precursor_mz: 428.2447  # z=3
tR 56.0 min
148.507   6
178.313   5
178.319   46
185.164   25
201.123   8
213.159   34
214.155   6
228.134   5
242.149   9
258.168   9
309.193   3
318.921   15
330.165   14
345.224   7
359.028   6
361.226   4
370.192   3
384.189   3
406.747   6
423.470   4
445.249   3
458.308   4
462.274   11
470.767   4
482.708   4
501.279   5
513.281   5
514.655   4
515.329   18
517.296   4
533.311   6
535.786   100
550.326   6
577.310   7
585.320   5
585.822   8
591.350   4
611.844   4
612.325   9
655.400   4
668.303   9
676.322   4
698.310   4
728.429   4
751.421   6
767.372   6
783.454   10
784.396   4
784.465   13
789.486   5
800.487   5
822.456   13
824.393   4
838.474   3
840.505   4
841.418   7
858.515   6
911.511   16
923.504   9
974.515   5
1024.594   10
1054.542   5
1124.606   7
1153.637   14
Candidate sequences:
  LVMTALHQLEK	about even, 50%
  IVMTALHQLEK	about even, 50%
Fragment matches (first sequence): a(2) 185.164, b(2) 213.159, int(QL-CO) 214.155, int(QL) 242.149, c(3) 361.226, b(4) 445.249, c(4) 462.274, z(4) 501.279, y(4) 517.296, c(5) 533.311, y(9)^2 535.786, z(10)^2 577.310, y(10)^2 585.320, z(6) 751.421, c(7) 783.454, z(7) 822.456, y(7) 838.474, c(8) 911.511, z(8) 923.504, c(9) 1024.594, z(9) 1054.542, c(10) 1153.637

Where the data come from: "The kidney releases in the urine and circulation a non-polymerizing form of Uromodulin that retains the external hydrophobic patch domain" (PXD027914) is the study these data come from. Conditions of this sample: organism: Homo sapiens; method: Orbitrap Fusion Lumos, trypsin digest, EThcD. The peptides result from digestion with trypsin. Fragmentation method: EThcD.